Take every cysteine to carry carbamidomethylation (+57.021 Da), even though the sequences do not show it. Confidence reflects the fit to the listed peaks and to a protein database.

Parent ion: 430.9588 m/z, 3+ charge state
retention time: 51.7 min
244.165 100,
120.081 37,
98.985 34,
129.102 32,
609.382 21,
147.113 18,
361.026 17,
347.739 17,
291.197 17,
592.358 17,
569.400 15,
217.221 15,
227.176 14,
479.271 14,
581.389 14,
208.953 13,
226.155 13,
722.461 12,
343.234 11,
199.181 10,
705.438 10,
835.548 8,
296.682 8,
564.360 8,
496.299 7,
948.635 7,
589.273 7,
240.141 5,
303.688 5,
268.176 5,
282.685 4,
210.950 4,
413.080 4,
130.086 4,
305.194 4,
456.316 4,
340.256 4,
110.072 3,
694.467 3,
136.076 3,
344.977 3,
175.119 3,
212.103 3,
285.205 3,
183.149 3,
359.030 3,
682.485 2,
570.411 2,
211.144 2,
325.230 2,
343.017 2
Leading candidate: KRPNLLLLVPK, 99%
PTMs: none
Molecular formula: C61H111N17O13
Calculated monoisotopic mass: 1289.8547 Da
Error: -0.1 ppm
Explained intensity: 65%
Backbone bonds with an ion: 8 of 10
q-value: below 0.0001
Order not shown by the fragments: K1-R2, P3-N4
Explained peaks: {"129.10": "y_1-H2O", "130.09": "y_1-NH3", "147.11": "y_1", "199.18": "internal LL-CO", "212.10": "internal PN", "226.16": "y_2-H2O", "227.18": "internal LL", "240.14": "b_4-NH3++", "244.17": "y_2", "268.18": "b_2-NH3", "285.21": "b_2", "296.68": "b_5-NH3++", "305.19": "b_5++", "343.23": "y_3", "456.32": "y_4", "479.27": "b_4-NH3", "496.30": "b_4", "564.36": "b_10-NH3++", "569.40": "y_5", "581.39": "a_5", "592.36": "b_5-NH3", "609.38": "b_5", "682.49": "y_6", "694.47": "a_6", "705.44": "b_6-NH3", "722.46": "b_6", "835.55": "b_7", "948.64": "b_8"}

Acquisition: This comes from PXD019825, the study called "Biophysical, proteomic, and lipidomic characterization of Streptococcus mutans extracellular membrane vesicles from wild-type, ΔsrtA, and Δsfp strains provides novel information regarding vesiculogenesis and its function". The sample material stems from Streptococcus mutans serotype C. Sample details: material: cytoplasmic membrane; medium: Terleckyj defined medium; genotype: wild type. Cleaved with trypsin. The peptides were measured on Q Exactive HF.